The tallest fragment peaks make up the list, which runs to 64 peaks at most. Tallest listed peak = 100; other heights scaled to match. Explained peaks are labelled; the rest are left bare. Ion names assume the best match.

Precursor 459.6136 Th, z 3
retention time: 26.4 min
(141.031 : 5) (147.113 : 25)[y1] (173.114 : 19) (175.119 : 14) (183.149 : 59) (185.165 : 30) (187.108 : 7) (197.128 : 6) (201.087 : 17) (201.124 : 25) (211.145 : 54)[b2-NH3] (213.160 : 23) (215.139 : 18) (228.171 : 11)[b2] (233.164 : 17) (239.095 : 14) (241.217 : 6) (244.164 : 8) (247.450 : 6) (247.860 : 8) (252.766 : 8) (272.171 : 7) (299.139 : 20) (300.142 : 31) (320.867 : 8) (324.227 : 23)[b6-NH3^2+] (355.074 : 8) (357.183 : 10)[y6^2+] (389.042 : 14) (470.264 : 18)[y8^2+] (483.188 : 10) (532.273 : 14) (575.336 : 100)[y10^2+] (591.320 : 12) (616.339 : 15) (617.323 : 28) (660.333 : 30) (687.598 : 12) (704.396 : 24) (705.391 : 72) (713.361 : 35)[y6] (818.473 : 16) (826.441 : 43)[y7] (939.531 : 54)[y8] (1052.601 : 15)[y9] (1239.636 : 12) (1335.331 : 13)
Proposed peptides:
#1 KVPIILHNESVK [0.99]
Mods: none | Formula: C63H109N17O17 | Theoretical neutral mass: 1375.8187 Da | Mass error: +0.2 ppm | Matched intensity: 38% | Bond coverage: 6 of 11 | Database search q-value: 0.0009 | Protein match: 2,3-bisphosphoglycerate-dependent phosphoglycerate mutase 2 (gpmA2, F4I8M8) | Protein's organism: Arabidopsis thaliana | Order not shown by the fragments: K1-V2, H7-V11

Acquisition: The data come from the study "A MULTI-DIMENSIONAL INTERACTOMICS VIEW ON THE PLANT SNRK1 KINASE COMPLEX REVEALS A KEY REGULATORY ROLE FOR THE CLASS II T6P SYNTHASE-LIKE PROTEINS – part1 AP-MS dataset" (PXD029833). Derived from Arabidopsis thaliana. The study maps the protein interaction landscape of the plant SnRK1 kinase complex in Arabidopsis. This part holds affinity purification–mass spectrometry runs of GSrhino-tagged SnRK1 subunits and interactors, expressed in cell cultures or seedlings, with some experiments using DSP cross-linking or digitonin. Protease for the digest: trypsin.